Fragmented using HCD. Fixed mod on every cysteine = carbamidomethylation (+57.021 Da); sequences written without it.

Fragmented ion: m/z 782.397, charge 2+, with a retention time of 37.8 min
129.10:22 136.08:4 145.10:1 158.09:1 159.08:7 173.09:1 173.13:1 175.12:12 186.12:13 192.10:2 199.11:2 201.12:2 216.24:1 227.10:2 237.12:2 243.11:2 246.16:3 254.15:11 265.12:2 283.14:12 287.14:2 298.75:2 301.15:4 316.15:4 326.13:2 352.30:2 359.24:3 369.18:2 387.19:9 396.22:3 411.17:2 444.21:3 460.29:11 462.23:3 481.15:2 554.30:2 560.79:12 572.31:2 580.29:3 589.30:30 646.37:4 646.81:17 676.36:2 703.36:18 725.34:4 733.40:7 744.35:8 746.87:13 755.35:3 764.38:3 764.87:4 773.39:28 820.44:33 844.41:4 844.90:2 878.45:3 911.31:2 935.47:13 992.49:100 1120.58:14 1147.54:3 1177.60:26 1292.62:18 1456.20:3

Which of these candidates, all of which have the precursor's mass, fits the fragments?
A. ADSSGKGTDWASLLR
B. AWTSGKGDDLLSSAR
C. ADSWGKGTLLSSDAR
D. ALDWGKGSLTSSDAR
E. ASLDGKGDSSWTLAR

E - ASLDGKGDSSWTLAR.

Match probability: 0.99
Interpreted peaks: y1-17 = 158.09, b2 = 159.08, SL-28 internal = 173.13, y1 = 175.12, GK internal = 186.12, SL internal = 201.12, y2 = 246.16, b3-18 = 254.15, DGK internal = 301.15, SLD internal = 316.15, y3 = 359.24, b4-18 = 369.18, b4 = 387.19, b5 = 444.21, y4 = 460.29, b6-18 = 554.30, y10^2 = 560.79, b6 = 572.31, y11-18^2 = 580.29, y11^2 = 589.30, y5 = 646.37, y12^2 = 646.81, y13^2 = 703.36, y6 = 733.40, b8 = 744.35, y14^2 = 746.87, precursor-18^2 = 773.39, y7 = 820.44, y8 = 935.47, y9 = 992.49, y10 = 1120.58, y11 = 1177.60, y12 = 1292.62